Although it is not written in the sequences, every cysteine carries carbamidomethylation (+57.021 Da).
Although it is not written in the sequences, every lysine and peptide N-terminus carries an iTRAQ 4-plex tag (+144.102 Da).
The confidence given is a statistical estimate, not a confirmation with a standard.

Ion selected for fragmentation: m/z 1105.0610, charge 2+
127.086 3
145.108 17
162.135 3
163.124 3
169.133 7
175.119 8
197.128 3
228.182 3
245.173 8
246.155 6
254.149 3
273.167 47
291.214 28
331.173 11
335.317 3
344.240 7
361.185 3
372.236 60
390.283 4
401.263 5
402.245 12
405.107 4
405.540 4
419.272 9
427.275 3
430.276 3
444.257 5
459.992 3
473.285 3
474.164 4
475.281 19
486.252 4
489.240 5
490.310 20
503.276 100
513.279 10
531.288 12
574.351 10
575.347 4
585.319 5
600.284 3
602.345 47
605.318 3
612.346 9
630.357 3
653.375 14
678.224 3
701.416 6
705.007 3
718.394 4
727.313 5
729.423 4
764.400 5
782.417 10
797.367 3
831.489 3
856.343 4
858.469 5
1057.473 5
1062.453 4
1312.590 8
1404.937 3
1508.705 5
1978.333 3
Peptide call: QVMVVPVGPTCDEYAQK
Confidence: 0.99
Molecular formula: C91[13C]6H157N23[15N]2O29S2 | Intensity explained: 75% | From protein: Threonine--tRNA ligase 1, cytoplasmic (Tars1, Q9D0R2) | Residues: 619-635 | Protein's organism: Mus musculus | Neutral mass: 2208.107 Da
Peak assignments:
127.086 3 none
145.108 17 intact tag
162.135 3 none
163.124 3 none
169.133 7 internal-VP-CO
175.119 8 none
197.128 3 internal-VP
228.182 3 none
245.173 8 a1+
246.155 6 none
254.149 3 internal-PVG
273.167 47 b1+
291.214 28 y1+
331.173 11 none
335.317 3 none
344.240 7 a2+
361.185 3 none
372.236 60 b2+
390.283 4 none
401.263 5 y2-H2O+
402.245 12 y2-NH3+
405.107 4 internal-CDE
405.540 4 none
419.272 9 y2+
427.275 3 none
430.276 3 none
444.257 5 none
459.992 3 none
473.285 3 y3-NH3+
474.164 4 internal-PTCD
475.281 19 a3+
486.252 4 b3-NH3+
489.240 5 none
490.310 20 y3+
503.276 100 b3+
513.279 10 none
531.288 12 none
574.351 10 a4+
575.347 4 none
585.319 5 b4-NH3+
600.284 3 none
602.345 47 b4+
605.318 3 none
612.346 9 none
630.357 3 none
653.375 14 y4+
678.224 3 none
701.416 6 b5+
705.007 3 none
718.394 4 none
727.313 5 none
729.423 4 none
764.400 5 y5-H2O+
782.417 10 y5+
797.367 3 none
831.489 3 none
856.343 4 none
858.469 5 none
1057.473 5 y7+
1062.453 4 none
1312.590 8 y10+
1404.937 3 none
1508.705 5 y12+
1978.333 3 none

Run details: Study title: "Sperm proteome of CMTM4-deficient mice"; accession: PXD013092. Biological source: Mus musculus. Conditions of this sample: material: sperm; itraq mix: Cmtm4 knockout and wild type. The peptides come from proteins digested with trypsin. Mass spectrometer: Q Exactive.